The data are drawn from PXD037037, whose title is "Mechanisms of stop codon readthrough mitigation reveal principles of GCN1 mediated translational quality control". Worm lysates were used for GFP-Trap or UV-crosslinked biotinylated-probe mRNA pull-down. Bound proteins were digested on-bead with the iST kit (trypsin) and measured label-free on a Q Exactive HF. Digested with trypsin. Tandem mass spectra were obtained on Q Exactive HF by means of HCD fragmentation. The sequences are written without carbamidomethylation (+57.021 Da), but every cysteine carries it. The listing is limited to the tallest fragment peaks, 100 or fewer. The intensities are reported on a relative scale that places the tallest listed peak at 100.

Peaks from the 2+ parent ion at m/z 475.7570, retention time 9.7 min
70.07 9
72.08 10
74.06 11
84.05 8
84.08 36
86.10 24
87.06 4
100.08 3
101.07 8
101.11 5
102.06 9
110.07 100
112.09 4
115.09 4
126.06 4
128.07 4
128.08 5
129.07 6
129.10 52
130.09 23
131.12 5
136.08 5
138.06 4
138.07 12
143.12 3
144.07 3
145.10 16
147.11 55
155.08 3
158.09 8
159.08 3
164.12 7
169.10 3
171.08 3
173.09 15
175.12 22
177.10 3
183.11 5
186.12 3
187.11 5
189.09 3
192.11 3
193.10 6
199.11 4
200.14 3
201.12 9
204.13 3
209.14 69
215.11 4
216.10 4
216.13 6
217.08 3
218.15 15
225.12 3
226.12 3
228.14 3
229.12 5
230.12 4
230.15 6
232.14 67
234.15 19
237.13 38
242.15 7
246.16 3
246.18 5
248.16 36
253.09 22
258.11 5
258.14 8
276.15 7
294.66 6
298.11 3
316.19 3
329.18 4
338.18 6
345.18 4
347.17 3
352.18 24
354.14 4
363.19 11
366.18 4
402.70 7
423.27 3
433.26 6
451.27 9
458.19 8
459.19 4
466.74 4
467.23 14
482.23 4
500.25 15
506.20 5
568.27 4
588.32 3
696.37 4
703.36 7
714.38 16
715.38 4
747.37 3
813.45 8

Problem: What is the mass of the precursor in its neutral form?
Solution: The expression (m/z − 1.00728) × 2 evaluates to 949.499 Da.

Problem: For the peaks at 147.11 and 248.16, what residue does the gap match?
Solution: The interval measures 101.05 and matches threonine (T), residue mass 101.05.

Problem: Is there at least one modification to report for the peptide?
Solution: Negative.

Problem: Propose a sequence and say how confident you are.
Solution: HVTIHDTK
Confidence in the match: 99%
Also possible: none in contention

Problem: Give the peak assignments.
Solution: 110.07 imm H; 209.14 a2; 147.11 y1; 129.10 y1-H2O; 237.13 b2; 84.08 imm K-NH3; 248.16 y2; 86.10 imm L/I; 352.18 b6²⁺; 130.09 y1-NH3; 253.09 internal-HD; 714.38 y6; 500.25 y4; 467.23 internal-TIHD; 363.19 y3; 74.06 imm T; 72.08 imm V; 201.12 internal-VT; 451.27 b4; 813.45 y7; 402.70 b7²⁺; 703.36 b6; 338.18 b3; 230.15 y2-H2O; 294.66 b5²⁺; 433.26 b4-H2O; 101.11 imm K; 183.11 internal-VT-H2O; 466.74 prec-H2O²⁺; 354.14 internal-HDT; 345.18 y3-H2O; 482.23 y4-H2O; 696.37 y6-H2O; 366.18 internal-IHD; 423.27 a4; 189.09 internal-DT-CO; 217.08 internal-DT; 588.32 b5

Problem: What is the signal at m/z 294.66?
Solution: That peak, m/z 294.66, is b5²⁺: the first 5 residues (HVTIH), charge 2+.

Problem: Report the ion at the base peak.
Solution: It is imm H at m/z 110.07: the immonium ion of histidine.